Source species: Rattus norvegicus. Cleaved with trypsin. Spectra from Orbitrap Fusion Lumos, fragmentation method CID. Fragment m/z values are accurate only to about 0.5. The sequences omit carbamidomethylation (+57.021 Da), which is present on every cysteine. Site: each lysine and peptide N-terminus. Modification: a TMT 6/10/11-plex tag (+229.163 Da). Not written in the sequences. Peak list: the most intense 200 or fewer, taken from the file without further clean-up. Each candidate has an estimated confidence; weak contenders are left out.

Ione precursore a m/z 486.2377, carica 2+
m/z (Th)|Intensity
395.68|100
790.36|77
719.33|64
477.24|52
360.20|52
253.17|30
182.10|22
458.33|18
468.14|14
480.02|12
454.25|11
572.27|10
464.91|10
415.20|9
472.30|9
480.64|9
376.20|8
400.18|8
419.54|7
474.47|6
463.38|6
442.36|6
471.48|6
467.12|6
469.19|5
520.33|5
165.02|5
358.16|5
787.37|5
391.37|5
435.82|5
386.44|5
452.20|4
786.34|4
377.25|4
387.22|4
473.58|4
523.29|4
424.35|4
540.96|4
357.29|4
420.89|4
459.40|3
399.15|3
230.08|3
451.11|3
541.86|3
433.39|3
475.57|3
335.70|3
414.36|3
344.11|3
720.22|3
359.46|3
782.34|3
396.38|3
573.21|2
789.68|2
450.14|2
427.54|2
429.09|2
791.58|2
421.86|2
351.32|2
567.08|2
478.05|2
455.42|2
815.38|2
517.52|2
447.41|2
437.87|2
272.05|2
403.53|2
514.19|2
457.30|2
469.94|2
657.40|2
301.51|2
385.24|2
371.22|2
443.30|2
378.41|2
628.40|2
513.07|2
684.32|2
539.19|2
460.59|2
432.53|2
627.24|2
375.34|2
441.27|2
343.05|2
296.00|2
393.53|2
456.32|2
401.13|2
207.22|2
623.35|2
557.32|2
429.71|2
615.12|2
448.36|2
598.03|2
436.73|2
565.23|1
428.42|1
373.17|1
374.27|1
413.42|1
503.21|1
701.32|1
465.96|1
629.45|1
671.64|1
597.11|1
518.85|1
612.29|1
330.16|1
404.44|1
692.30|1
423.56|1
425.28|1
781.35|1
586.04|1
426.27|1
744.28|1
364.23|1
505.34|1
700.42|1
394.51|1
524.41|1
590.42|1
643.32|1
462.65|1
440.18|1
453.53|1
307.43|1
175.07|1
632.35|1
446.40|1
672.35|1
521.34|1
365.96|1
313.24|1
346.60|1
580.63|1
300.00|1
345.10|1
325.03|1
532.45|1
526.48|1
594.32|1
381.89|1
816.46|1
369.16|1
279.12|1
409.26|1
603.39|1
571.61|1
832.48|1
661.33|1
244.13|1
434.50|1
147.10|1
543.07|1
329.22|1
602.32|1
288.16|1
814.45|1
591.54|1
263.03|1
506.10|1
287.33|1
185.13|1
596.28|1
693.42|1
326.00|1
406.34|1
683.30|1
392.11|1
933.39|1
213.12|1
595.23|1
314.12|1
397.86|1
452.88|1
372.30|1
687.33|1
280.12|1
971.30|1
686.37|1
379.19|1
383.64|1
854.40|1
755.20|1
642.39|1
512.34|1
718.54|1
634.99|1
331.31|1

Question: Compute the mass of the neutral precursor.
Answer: 970.461 Da, where the mass equals 2 times (m/z − 1.00728).

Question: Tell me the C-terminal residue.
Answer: Tyrosine, written Y.

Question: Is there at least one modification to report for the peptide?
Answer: Yes. Reportable: oxidation on M5.

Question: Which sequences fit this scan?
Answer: GGDLM(ox)AY [0.98]

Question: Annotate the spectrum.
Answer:
m/z 182.10: y1
m/z 253.17: y2
m/z 400.18: y3
m/z 401.13: y3+i
m/z 477.24: prec-H2O^2
m/z 572.27: b4
m/z 573.21: b4+i
m/z 719.33: b5
m/z 720.22: b5+i
m/z 790.36: b6

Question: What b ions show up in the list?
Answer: b4, b5 and b6.

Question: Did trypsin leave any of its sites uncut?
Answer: Missed sites: 0.

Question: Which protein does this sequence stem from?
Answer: Heterogeneous nuclear ribonucleoprotein K (Hnrnpk, P61980), residues 317 to 323 (other genes whose proteins hold it: 3).